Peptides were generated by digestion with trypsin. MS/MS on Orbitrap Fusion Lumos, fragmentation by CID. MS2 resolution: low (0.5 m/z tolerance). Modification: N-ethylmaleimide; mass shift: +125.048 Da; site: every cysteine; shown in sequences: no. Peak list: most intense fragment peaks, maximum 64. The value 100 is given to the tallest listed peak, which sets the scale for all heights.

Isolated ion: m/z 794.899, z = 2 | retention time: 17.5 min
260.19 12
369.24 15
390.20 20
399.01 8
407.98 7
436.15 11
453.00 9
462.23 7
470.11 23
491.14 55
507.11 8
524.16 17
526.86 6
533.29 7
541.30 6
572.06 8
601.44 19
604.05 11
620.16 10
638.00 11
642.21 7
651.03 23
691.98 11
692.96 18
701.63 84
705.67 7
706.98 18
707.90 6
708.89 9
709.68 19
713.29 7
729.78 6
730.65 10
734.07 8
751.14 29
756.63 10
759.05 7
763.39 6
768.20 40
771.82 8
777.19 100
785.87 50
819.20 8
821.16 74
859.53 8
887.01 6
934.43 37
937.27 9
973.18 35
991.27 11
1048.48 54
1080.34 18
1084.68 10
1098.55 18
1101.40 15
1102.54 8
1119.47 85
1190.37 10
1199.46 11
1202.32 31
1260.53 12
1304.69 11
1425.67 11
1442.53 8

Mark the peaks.
mz,ion
260.19,y2+
462.23,y4+
533.29,y5+
620.16,y6+
821.16,y8+
934.43,y9+
1048.48,y10+
1119.47,y11+
1190.37,y12+
1304.69,y13+
709.68,y14++
399.01,b4+
470.11,b5+
541.30,b6+
768.20,b8+
1442.53,b15+
1101.40,y11-H2O+
453.00,b5-NH3+
524.16,b6-NH3+
638.00,b7-NH3+
751.14,b8-NH3+
1425.67,b15-NH3+
785.87,precursor-H2O++

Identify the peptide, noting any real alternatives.
VANNAANINSSASDIK
Confidence: confident, 99%
Other possibilities: none found

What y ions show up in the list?
y2, y4, y5, y6, y8, y9, y10, y11, y12, y13 and y14.

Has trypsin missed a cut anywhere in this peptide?
None were missed.

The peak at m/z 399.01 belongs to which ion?
m/z 399.01 is identified as b4+, representing the first 4 residues (VANN), charge 1+.

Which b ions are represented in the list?
b4, b5, b6, b8 and b15.